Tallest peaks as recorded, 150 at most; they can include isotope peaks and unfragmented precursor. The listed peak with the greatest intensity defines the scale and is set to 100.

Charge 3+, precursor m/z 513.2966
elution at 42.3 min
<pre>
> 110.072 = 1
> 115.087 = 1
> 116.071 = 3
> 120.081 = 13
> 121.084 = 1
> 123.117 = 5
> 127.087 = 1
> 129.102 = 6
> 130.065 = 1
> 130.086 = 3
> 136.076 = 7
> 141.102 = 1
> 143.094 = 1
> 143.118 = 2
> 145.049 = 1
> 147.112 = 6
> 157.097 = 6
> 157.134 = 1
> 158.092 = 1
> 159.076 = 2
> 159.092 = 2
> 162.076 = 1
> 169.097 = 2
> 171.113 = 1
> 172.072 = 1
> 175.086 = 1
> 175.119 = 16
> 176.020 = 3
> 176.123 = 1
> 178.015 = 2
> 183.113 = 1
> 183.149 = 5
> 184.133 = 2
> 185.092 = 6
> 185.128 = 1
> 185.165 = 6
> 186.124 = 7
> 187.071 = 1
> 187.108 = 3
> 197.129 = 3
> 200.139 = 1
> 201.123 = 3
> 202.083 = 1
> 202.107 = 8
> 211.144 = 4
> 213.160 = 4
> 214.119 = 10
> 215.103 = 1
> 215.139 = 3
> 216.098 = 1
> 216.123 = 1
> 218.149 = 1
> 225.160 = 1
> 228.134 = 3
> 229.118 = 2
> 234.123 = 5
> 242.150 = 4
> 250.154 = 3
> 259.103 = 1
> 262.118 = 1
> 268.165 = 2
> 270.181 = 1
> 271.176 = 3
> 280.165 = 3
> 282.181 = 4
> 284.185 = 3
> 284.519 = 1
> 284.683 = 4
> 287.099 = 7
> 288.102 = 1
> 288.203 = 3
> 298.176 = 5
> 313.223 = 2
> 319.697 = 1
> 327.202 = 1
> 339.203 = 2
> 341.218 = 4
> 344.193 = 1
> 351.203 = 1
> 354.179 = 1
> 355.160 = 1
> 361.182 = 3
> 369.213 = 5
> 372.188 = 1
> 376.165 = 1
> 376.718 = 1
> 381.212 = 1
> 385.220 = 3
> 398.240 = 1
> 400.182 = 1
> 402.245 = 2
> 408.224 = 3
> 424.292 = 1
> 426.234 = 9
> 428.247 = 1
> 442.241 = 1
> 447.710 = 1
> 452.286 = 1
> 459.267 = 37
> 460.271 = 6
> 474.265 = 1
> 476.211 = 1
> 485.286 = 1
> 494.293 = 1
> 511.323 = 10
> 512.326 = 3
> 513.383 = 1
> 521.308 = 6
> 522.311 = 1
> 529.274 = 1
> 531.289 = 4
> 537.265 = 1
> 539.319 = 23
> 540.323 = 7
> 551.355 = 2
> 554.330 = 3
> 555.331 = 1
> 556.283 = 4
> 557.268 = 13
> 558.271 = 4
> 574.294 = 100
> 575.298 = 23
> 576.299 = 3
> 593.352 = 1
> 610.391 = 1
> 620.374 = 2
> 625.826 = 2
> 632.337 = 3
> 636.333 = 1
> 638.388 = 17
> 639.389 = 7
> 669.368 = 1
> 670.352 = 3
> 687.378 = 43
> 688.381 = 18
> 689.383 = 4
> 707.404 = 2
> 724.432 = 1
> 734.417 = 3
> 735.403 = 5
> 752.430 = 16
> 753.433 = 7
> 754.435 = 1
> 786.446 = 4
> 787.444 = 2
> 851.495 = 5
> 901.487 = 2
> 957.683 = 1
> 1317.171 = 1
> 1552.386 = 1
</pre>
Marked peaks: y1 +R (175.119); y2 +I (288.203); y3 +N (402.245); y4 +G (459.267); y5 +N[Deamidated] (574.294); y6 +L (687.378); y6^2 (344.193); y7 +V (786.446); b2 +SP (185.092); b3 +I (298.176); b4 +A (369.213); b5 +G (426.234); b6 +L (539.319); b7 +V (638.388); b8 +N (752.430); b9 +V (851.495); y1-NH3 (158.092); y2-NH3 (271.176); y3-NH3 (385.220); y4-NH3 (442.241); y5-NH3 (557.268); y6-NH3 (670.352); b3-H2O (280.165); b4-H2O (351.203); b5-H2O (408.224); b6-H2O (521.308); b7-H2O (620.374); b8-H2O (734.417); b8-NH3 (735.403); a2 (157.097); a3 (270.181); a4 (341.218); a5 (398.240); a6 (511.323); a7 (610.391); a8 (724.432); int. GL-CO (143.118); int. IA-CO (157.134); int. GL (171.113); int. GN (172.072); int. PI-CO (183.149); int. IA (185.128); int. LV-CO (185.165); int. VN-CO (186.124); int. NI-CO (200.139); int. LN[Deamidated]-CO (201.123); int. PI (211.144); int. LV (213.160); int. VN (214.119); int. NI (228.134); int. LN[Deamidated] (229.118); int. IAG (242.150); int. PIA (282.181); int. N[Deamidated]GN (287.099); int. LVN (327.202); int. PIAG (339.203); int. LN[Deamidated]GN (400.182); int. PIAGL (452.286); int. PIAGLV (551.355); y1 13C (176.123); int. N[Deamidated]GN 13C (288.102); y4 13C (460.271); a6 13C (512.326); b6-H2O 13C (522.311); b6 13C (540.323); y5-NH3 13C (558.271); y5 13C (575.298); y5 13C2 (576.299); b7 13C (639.389); y6 13C (688.381); y6 13C2 (689.383); b8 13C (753.433); b8 13C2 (754.435); y7 13C (787.444)
Sequences that fit: {"SPIAGLVNVLN[Deamidated]GNIR": "99%"}
Modifications: deamidation on N11
Molecular formula: C67H116N20O21
Monoisotopic mass: 1536.8624 Da
Error: +3.6 ppm
Cleavages seen: 13 of 14
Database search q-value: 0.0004
From protein: Large ribosomal subunit protein uL10 (rplJ, A3DIZ2)
Residues: 147-161
Neutral mass: 1536.868 Da
Residues whose order the peaks leave open: S1-P2

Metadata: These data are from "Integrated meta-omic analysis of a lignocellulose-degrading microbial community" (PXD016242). Experimental condition: organism: SEM1b microbial consortium (Ruminiclostridium thermocellum, Coprothermobacter proteolyticus, Methanothermobacter thermautotrophicus and others); material: cells from culture; medium: spruce cellulose medium; time: 13 h. Enzyme: trypsin. The spectra come from Q Exactive, and fragmentation was by HCD.